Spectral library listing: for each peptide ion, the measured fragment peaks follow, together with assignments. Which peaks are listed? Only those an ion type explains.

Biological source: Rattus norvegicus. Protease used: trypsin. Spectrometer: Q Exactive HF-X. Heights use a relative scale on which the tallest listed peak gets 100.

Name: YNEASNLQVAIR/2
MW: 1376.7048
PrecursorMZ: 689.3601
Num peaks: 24
250.120 13 a2
261.090 26 b2-NH3
278.110 75 b2
315.130 13 internal NEA
359.240 35 y3
390.130 22 b3-NH3
407.160 25 b3
458.310 30 y4
461.170 8 b4-NH3
586.370 45 y5
699.450 28 y6
792.350 5 b7
813.490 32 y7
882.520 5 y8-H2O
883.500 7 y8-NH3
900.530 100 y8
953.560 7 y9-H2O
954.540 5 y9-NH3
971.560 76 y9
1019.480 6 b9
1082.610 6 y10-H2O
1083.600 7 y10-NH3
1100.610 62 y10
1214.660 9 y11
Chance of being right: 99%

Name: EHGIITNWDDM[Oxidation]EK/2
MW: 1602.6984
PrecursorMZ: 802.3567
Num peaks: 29
258.140 60 y2-H2O
276.150 45 y2
359.190 79 y3-CH4SO
405.180 11 y3-H2O
474.220 76 y4-CH4SO
520.210 13 y4-H2O
522.300 20 a5
532.290 75 b5-H2O
538.220 81 y4
550.300 100 b5
633.330 27 b6-H2O
651.340 26 b6
653.240 24 y5
705.840 75 y12-CH4SO 2+
737.840 45 y12 2+
747.370 39 b7-H2O
765.390 20 b7
770.360 100 prec-CH4SO 2+
775.320 38 y6-CH4SO
793.360 74 prec-H2O 2+
793.840 36 prec-NH3 2+
839.320 22 y6
889.370 38 y7-CH4SO
951.460 26 b8
953.370 36 y7
990.420 88 y8-CH4SO
1054.420 57 y8
1163.500 22 b10-H2O
1181.500 19 b10
Chance of being right: 99%